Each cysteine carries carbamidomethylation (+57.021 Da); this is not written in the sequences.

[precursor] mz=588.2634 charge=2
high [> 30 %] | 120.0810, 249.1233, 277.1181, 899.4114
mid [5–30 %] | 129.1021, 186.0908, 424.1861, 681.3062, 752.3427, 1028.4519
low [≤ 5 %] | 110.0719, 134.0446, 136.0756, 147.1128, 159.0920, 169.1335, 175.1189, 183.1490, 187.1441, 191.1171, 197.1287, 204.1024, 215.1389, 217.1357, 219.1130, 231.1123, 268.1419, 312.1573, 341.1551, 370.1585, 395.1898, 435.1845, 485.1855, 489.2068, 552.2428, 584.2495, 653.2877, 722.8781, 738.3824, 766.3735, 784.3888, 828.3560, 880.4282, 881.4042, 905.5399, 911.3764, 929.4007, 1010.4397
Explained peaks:
mz,ion
134.0446,y(1)
485.1855,y(4)
584.2495,y(5)
681.3062,y(6)
752.3427,y(7)
899.4114,y(8)
1028.4519,y(9)
277.1181,b(2)
424.1861,b(3)
828.3560,b(7)
929.4007,b(8)
881.4042,y(8)-H2O
1010.4397,y(9)-H2O
249.1233,a(2)
169.1335,internal PV-CO
187.1441,internal TI-CO
191.1171,internal FA-CO
197.1287,internal PV
215.1389,internal TI
219.1130,internal FA
435.1845,internal PVD[+21.9819]T
120.0810,F immonium
Candidate peptides:
#1 FEFAPVDTID, carrying a sodium ion in place of a proton (+21.982 Da) at an undetermined site 90%
Neutral mass: 1174.512 Da

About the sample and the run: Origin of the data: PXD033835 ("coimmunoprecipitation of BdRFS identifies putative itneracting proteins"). The analysed material came from Brachypodium distachyon. Experimental condition: material: leaf; health: healthy; extract: co-immunoprecipitation eluate, in-gel trypsin digest. Protein cleavage by trypsin. For these measurements the instrument was Q Exactive HF. The software merged each recognised isotope cluster into one peak at charge 1.